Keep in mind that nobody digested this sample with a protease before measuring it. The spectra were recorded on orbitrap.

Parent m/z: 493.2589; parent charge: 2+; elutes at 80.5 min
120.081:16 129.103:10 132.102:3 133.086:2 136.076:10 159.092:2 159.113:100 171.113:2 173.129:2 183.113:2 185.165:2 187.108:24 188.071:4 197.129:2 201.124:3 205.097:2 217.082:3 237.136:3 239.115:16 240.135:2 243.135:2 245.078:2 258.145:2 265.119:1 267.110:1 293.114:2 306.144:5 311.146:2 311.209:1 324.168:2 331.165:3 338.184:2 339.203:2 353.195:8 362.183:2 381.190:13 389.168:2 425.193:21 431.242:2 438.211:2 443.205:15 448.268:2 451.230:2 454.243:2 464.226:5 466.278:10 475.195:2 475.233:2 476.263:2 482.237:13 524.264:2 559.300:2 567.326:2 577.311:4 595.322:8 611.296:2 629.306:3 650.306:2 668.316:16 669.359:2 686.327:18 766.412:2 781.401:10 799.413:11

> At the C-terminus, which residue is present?
Tryptophan, symbol W.

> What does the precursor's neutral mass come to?
984.503 Da, the result of (m/z minus 1.00728) times 2.

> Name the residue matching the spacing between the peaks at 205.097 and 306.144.
Difference 101.047, in line with threonine (T) (residue mass 101.048).

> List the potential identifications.
SVIGSVHTW [99%]

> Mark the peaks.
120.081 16 ?
129.103 10 ?
132.102 3 ?
133.086 2 ?
136.076 10 ?
159.092 2 immonium W
159.113 100 a(2)
171.113 2 internal IG
173.129 2 ?
183.113 2 ?
185.165 2 ?
187.108 24 b(2)
188.071 4 ?
197.129 2 ?
201.124 3 ?
205.097 2 y(1)
217.082 3 ?
237.136 3 internal VH
239.115 16 internal HT
240.135 2 internal IGS-H2O
243.135 2 ?
245.078 2 ?
258.145 2 internal IGS
265.119 1 ?
267.110 1 ?
293.114 2 ?
306.144 5 y(2)
311.146 2 ?
311.209 1 ?
324.168 2 internal SVH
331.165 3 ?
338.184 2 internal VHT
339.203 2 b(4)-H2O
353.195 8 ?
362.183 2 ?
381.190 13 internal GSVH
389.168 2 ?
425.193 21 y(3)-H2O
431.242 2 ?
438.211 2 ?
443.205 15 y(3)
448.268 2 ?
451.230 2 ?
454.243 2 ?
464.226 5 ?
466.278 10 ?
475.195 2 ?
475.233 2 ?
476.263 2 ?
482.237 13 ?
524.264 2 y(4)-H2O
559.300 2 ?
567.326 2 ?
577.311 4 ?
595.322 8 ?
611.296 2 y(5)-H2O
629.306 3 y(5)
650.306 2 ?
668.316 16 y(6)-H2O
669.359 2 ?
686.327 18 y(6)
766.412 2 ?
781.401 10 y(7)-H2O
799.413 11 y(7)